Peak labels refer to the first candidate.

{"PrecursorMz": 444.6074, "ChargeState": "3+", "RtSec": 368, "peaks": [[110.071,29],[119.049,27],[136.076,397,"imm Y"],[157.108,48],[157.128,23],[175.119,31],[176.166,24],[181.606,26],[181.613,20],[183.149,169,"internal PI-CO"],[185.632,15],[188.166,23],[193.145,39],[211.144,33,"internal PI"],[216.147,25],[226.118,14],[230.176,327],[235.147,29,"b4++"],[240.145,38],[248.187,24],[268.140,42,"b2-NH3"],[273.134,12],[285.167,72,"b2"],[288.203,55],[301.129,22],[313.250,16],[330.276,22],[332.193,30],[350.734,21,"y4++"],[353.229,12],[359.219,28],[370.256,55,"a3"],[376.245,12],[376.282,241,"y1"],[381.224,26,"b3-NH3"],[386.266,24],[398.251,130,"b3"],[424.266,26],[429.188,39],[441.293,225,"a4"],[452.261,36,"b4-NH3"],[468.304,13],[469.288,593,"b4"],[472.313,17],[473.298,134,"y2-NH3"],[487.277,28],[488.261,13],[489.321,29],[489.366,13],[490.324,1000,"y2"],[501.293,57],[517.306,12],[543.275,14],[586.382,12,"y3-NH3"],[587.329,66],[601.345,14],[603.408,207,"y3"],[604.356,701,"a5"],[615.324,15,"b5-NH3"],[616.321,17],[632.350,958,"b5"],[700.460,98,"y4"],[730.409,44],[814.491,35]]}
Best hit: RQLAYPINK[TMT6plex] (confident, 99%)
Molecular formula: C58[13C]4H103N16[15N]O15; Theoretical neutral mass: 1330.7924 Da; Error: +6.0 ppm; Explained intensity: 79%; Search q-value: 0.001; Source protein: Small ribosomal subunit protein bS6 (rpsF, P0A4D1); Residues: 45-53; Taxon: Escherichia coli; Neutral mass: 1330.800 Da; Order not shown by the fragments: R1-Q2

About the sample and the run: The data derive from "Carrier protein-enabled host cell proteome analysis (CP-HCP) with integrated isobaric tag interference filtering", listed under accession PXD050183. Organism of origin: Escherichia coli. Experimental condition: strain: DH5-alpha; material: cell lysate digest; medium: LB broth. Peptides were produced with trypsin as the protease. Setup: Orbitrap Fusion, HCD.